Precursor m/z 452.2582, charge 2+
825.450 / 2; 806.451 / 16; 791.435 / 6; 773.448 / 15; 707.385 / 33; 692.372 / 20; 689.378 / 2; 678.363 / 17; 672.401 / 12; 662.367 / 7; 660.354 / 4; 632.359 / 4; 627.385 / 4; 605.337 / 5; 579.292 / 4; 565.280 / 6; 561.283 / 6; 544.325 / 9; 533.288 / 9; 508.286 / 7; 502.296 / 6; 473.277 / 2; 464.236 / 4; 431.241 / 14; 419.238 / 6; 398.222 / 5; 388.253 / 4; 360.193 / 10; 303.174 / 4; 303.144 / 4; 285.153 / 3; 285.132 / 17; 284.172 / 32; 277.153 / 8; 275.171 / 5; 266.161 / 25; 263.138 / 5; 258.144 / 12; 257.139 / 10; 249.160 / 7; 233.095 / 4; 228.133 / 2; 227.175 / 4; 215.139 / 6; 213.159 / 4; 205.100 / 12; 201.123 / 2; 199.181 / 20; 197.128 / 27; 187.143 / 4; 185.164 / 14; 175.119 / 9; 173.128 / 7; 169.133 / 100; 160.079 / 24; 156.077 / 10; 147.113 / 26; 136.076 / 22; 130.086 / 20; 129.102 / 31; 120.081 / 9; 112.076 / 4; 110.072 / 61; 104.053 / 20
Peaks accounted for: y1 147.11; y2 284.17; y3 431.24; y4 544.33; y5 707.39; y6 806.45; b2 197.13; b3 360.19; b4 473.28; y1-H2O 129.10; y1-NH3 130.09; y2-H2O 266.16; a2 169.13; internal YL-CO 249.16; internal VY 263.14; internal YL 277.15; internal YLFH 561.28; imm H 110.07; imm F 120.08; imm Y 136.08
Possible identities: {"PVYLFHK": 0.99}
Modified residues: none | Molecular formula: C46H66N10O9 | Error: +0.5 ppm | Bonds covered: 6 of 6 | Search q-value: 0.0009 | Protein: 7SK snRNA methylphosphate capping enzyme (MEPCE, Q7L2J0) | Protein positions: 677-683 | Protein's organism: Homo sapiens | Measured neutral mass: 902.502 Da | Order taken from the database: none

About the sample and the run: Origin (species): Homo sapiens. The digesting enzyme was trypsin. Mass spectrometer: Q Exactive. Charge deconvolution was applied to those fragments whose charge was readable.